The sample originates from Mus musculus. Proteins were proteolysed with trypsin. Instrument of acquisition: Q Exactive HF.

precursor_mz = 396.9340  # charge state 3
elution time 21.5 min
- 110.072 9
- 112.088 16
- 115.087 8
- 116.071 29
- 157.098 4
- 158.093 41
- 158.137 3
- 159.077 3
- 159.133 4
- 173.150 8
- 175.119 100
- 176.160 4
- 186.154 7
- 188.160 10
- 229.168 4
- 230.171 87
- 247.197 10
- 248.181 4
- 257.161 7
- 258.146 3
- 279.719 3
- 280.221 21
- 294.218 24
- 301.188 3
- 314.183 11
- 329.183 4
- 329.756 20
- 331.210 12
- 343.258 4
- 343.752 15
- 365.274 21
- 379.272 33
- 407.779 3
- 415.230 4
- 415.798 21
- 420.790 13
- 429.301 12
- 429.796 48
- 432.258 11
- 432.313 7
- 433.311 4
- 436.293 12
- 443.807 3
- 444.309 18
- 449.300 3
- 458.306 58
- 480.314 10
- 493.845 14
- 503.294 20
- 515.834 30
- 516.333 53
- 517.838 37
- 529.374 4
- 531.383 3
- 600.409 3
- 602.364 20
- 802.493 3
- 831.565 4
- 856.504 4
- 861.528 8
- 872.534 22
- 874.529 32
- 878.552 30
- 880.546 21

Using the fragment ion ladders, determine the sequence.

The precursor, m/z 396.9340 with charge state 3+, has neutral mass 1187.780 Da.

Take water plus a proton (19.018) as the start and read the y series from the C-terminus:
y1 175.119: +156.101 = R
y ion 331.210: +156.091 = a gap that could be R, or G + V
y ion 432.258: +101.048 = T
y ion 503.294: +71.036 = A
y ion 602.364: +99.070 = V
Intact peptide (MH+) less the final y ion: 586.42 = K(+229.16) with the terminal +229.16

That gives (tmt)-K(tmt)VAT<156.091>R; these steps do not settle the rest.

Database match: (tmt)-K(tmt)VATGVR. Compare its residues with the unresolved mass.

GV accounts for the 156.091 gap (calc. 156.090).
The peptide's calculated mass is 1187.776 Da.

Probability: 0.99
Peak identities:
175.119 → y1 +R
331.210 → y3 +GV
432.258 → y4 +T
503.294 → y5 +A
602.364 → y6 +V
294.218 → b1++ +(tmt)-K(tmt)
343.752 → b2++ +V
379.272 → b3++ +A
429.796 → b4++ +T
458.306 → b5++ +G
158.093 → y1-NH3
257.161 → y2-NH3
314.183 → y3-NH3
415.230 → y4-NH3
420.790 → b4-H2O++
449.300 → b5-H2O++
258.146 → int(TGV)
329.183 → int(VATG)
112.088 → imm. R-NH3
230.171 → tag ion